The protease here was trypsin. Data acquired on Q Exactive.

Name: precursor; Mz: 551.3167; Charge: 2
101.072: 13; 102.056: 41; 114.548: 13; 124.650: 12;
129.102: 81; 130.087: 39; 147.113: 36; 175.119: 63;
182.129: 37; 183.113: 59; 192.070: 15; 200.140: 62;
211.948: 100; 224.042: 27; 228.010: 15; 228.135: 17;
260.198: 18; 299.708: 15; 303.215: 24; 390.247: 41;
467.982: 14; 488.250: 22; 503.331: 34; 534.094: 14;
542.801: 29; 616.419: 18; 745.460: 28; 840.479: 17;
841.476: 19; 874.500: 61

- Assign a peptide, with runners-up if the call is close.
  1. QVEELLSKR | 99%

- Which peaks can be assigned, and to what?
  101.072 (a1); 102.056 (imm(E)); 175.119 (y1); 200.140 (a2); 228.135 (b2); 299.708 (y5-H2O^2); 303.215 (y2); 390.247 (y3); 503.331 (y4); 542.801 (precursor-NH3^2); 616.419 (y5); 745.460 (y6); 874.500 (y7)

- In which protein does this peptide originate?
  Uncharacterized protein YjcH (yjcH, O31630), residues 58 to 66.

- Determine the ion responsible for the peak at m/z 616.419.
  The ion y5 gives the peak at m/z 616.419; it corresponds to the last 5 residues (LLSKR), charge 1+.

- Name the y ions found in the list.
  y1, y2, y3, y4, y5, y6 and y7.